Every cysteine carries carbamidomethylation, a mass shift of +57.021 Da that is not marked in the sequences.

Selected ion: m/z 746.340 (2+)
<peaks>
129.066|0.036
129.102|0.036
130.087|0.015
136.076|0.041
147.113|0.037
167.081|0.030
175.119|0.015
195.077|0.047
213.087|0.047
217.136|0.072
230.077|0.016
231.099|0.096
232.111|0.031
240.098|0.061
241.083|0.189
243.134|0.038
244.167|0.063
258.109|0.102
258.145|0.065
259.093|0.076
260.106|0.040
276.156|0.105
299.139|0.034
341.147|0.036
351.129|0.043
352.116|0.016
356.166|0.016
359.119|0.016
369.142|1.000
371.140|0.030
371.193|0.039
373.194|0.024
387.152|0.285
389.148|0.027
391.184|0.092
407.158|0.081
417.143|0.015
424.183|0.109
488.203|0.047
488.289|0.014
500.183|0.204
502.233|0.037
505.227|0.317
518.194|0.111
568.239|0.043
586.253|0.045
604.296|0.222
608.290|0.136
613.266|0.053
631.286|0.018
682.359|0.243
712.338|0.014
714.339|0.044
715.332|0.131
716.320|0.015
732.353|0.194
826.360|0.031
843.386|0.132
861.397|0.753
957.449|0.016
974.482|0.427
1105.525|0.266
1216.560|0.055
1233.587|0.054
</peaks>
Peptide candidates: {"EEQMIEQVNDEK": "99%"}
Modified residues: none
Calculated mass: 1490.6559 Da
Matched intensity: 83%
Backbone bonds with an ion: 10 of 11
Precursor neutral mass: 1490.665 Da
Explained peaks: 129.102 [y1-H2O], 130.087 [y1-NH3], 147.113 [y1], 230.077 [int ND], 231.099 [a2], 232.111 [int QM-CO], 240.098 [int EQ-H2O], 241.083 [b2-H2O], 243.134 [int IE], 258.109 [int EQ], 258.145 [y2-H2O], 259.093 [b2], 260.106 [int QM], 276.156 [y2], 359.119 [int NDE], 369.142 [b3-H2O], 371.140 [int EQM-H2O], 371.193 [int IEQ], 373.194 [int QMI], 387.152 [b3], 389.148 [int EQM], 391.184 [y3], 488.203 [y4-NH3], 500.183 [b4-H2O], 502.233 [int EQMI], 505.227 [y4], 518.194 [b4], 604.296 [y5], 608.290 [y10-H2O^2], 613.266 [b5-H2O], 714.339 [y6-H2O], 715.332 [y6-NH3], 732.353 [y6], 843.386 [y7-H2O], 861.397 [y7], 957.449 [y8-NH3], 974.482 [y8], 1105.525 [y9], 1216.560 [y10-NH3], 1233.587 [y10]

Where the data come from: The sample derives from Homo sapiens. Fragmentation technique: HCD.